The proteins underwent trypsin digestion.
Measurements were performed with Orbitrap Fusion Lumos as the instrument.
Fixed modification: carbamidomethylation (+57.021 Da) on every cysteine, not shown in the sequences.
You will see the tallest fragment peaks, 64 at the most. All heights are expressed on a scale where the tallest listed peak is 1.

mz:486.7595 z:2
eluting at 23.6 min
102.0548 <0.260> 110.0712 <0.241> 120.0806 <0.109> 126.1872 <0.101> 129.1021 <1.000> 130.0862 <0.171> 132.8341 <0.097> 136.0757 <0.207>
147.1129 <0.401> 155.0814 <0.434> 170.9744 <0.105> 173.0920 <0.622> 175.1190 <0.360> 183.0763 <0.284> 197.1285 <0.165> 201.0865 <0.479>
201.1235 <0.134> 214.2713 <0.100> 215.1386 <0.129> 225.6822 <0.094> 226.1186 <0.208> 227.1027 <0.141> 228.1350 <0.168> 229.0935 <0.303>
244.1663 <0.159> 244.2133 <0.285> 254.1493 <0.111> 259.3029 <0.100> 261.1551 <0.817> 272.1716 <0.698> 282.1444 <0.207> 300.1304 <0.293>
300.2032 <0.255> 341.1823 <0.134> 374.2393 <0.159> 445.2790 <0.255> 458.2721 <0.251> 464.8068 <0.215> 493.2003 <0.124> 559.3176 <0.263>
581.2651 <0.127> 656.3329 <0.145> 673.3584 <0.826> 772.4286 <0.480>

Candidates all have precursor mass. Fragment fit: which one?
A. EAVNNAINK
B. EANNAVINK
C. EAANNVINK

A
Ion types: b and y; matched: 8 for A, 5 for B and 5 for C.

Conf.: 99%
Peak annotations:
| m/z | ion |
|---|---|
| 102.0548 | a1 |
| 129.1021 | y1-H2O |
| 130.0862 | y1-NH3 |
| 147.1129 | y1 |
| 173.0920 | a2 |
| 183.0763 | b2-H2O |
| 201.0865 | b2 |
| 228.1350 | IN internal |
| 229.0935 | NN internal |
| 261.1551 | y2 |
| 282.1444 | b3-H2O |
| 300.1304 | NNA internal |
| 374.2393 | y3 |
| 445.2790 | y4 |
| 559.3176 | y5 |
| 581.2651 | b6-H2O |
| 656.3329 | y6-NH3 |
| 673.3584 | y6 |
| 772.4286 | y7 |